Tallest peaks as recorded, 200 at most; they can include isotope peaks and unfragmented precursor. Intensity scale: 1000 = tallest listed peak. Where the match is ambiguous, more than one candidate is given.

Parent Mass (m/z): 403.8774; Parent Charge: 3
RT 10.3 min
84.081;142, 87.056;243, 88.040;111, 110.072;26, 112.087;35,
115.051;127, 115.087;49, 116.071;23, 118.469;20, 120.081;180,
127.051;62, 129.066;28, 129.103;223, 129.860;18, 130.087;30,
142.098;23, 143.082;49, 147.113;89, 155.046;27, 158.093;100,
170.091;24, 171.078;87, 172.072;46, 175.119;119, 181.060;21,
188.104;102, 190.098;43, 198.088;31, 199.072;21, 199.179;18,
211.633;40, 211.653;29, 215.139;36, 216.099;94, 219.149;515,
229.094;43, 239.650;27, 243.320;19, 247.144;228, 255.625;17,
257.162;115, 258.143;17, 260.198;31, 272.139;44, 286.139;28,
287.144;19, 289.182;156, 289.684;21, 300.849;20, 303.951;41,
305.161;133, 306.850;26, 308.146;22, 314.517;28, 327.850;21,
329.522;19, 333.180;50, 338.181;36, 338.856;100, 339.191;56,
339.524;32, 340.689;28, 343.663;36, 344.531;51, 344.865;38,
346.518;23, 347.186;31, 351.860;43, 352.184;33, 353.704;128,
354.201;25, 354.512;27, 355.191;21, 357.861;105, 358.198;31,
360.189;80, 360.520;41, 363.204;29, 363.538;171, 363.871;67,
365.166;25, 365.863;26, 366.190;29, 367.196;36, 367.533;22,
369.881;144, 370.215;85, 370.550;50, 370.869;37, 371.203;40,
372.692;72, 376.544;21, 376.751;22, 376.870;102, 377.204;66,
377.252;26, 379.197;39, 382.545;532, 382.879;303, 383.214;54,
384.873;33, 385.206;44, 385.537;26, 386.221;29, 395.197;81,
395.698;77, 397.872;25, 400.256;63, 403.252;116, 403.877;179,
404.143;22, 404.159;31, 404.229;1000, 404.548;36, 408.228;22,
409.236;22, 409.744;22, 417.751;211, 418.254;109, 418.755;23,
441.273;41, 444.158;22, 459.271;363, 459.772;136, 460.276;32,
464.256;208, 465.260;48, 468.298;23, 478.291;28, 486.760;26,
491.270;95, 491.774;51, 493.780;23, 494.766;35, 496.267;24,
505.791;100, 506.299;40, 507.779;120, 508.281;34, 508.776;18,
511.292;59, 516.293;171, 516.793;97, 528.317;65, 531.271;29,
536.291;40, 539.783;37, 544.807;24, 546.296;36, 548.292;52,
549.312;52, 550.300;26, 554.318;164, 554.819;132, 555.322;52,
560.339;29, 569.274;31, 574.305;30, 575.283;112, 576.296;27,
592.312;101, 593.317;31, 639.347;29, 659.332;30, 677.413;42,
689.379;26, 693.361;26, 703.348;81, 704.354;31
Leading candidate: GGNM[Oxidation]KEVFRR
Confidence: very strong, 98%
Modified residues: oxidation on M4; Molecular formula: C50H84N18O15S; Monoisotopic mass: 1208.6084 Da; Mass error: +1.6 ppm; Explained intensity: 33%; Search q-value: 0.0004; Protein's organism: Mus musculus; Precursor neutral mass: 1208.610 Da
Ions assigned: {"84.081": "immonium K-NH3", "87.056": "a2", "112.087": "immonium R-NH3", "115.051": "b2", "120.081": "immonium F", "158.093": "y1-NH3", "175.119": "y1", "229.094": "b3", "239.650": "y3++", "289.182": "y4++", "289.684": "y4++ iso1", "327.850": "y7+++", "353.704": "y5++", "365.863": "y8+++", "382.545": "p-CH4SO+++", "382.879": "p-CH4SO+++ iso1", "383.214": "p-CH4SO+++ iso2", "384.873": "y9+++", "385.206": "y9+++ iso1", "385.537": "y9+++ iso2", "397.872": "p-H2O+++", "403.877": "p+++", "417.751": "y6++", "418.254": "y6++ iso1", "418.755": "y6++ iso2", "459.271": "y7-CH4SO++", "459.772": "y7-CH4SO++ iso1", "460.276": "y3-H2O", "478.291": "y3", "491.270": "y7++", "491.774": "y7++ iso1", "516.293": "y8-CH4SO++", "516.793": "y8-CH4SO++ iso1", "539.783": "y8-NH3++", "548.292": "y8++", "689.379": "y5-NH3"}

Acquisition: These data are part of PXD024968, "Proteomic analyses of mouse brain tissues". Sample origin: Mus musculus. Enzyme used for proteolysis: trypsin. Acquired on Q Exactive HF with HCD.